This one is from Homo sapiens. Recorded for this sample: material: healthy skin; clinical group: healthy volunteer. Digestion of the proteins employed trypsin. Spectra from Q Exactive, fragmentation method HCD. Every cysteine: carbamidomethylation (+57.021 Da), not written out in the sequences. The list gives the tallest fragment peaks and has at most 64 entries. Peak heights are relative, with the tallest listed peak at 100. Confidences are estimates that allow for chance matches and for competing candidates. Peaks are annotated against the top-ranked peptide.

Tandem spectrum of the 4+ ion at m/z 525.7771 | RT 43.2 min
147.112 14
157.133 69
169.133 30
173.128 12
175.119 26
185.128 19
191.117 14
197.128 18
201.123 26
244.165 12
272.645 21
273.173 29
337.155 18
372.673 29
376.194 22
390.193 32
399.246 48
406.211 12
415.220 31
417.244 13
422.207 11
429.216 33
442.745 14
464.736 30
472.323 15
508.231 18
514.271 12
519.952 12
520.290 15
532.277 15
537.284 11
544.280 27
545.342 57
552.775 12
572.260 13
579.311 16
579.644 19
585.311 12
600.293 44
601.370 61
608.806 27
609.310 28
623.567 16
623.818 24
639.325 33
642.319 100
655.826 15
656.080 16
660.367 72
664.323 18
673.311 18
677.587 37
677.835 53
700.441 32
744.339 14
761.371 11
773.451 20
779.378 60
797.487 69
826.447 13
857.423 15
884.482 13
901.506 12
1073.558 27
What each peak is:
660.367,y5
157.133,a2
545.342,y4
600.293,b11 2+
429.216,b7 2+
639.325,y16 3+
464.736,b8 2+
273.173,y4 2+
1073.558,y9
773.451,y6
185.128,b2
664.323,b12 2+
857.423,b7
442.745,y7-NH3 2+
147.112,y1
572.260,int(DRYH)
884.482,y7-NH3
514.271,b9 2+
901.506,y7
537.284,y9 2+
Call: ALTDRYHAVGDQLDLREK
Chance of being right: 99%
Close rivals: none
Modifications: none
Monoisotopic mass: 2099.0760 Da
Share of listed intensity explained: 33%
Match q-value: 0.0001
Source protein: Envoplakin (EVPL, Q92817)
Precursor neutral mass: 2099.079 Da